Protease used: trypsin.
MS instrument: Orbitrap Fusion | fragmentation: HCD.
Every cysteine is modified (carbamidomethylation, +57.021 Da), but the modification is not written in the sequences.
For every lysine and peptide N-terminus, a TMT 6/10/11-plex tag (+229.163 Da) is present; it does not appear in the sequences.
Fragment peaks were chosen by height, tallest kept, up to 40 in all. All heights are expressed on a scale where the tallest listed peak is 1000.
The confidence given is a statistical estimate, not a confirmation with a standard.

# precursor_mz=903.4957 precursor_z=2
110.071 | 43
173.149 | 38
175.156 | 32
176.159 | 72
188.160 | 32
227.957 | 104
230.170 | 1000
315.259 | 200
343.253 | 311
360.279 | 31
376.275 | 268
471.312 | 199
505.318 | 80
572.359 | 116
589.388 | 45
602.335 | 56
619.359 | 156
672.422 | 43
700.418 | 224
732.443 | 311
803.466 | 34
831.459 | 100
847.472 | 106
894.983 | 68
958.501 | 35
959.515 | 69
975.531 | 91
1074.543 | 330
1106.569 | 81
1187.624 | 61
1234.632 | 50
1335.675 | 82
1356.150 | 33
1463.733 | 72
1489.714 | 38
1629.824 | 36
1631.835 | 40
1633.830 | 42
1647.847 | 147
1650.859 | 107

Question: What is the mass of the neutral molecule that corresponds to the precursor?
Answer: Neutral mass = 2 × (m/z − 1.00728) = 1804.977 Da.

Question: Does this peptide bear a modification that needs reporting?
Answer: Nope.

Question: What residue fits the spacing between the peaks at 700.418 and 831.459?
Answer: Difference 131.041, in line with methionine (M) (residue mass 131.040).

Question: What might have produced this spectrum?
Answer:
#1 IQTQMQDLNEK (almost certain, 99%)

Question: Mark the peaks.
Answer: 376.275 = y1, 505.318 = y2, 619.359 = y3, 732.443 = y4, 847.472 = y5, 975.531 = y6, 1106.569 = y7, 1234.632 = y8, 1335.675 = y9, 1463.733 = y10, 343.253 = b1, 471.312 = b2, 572.359 = b3, 700.418 = b4, 831.459 = b5, 959.515 = b6, 1074.543 = b7, 1187.624 = b8, 602.335 = y3-NH3, 958.501 = y6-NH3, 315.259 = a1, 672.422 = a4, 803.466 = a5, 894.983 = prec-NH3++, 230.170 = tag ion

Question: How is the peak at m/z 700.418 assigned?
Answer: m/z 700.418 = b4; the first 4 residues (IQTQ), charge 1+.

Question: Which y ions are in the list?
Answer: y1, y2, y3, y4, y5, y6, y7, y8, y9 and y10.

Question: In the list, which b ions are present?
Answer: b1, b2, b3, b4, b5, b6, b7 and b8.

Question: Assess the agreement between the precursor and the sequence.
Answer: Compared with the calculated m/z (903.4952), the error amounts to +0.5 ppm.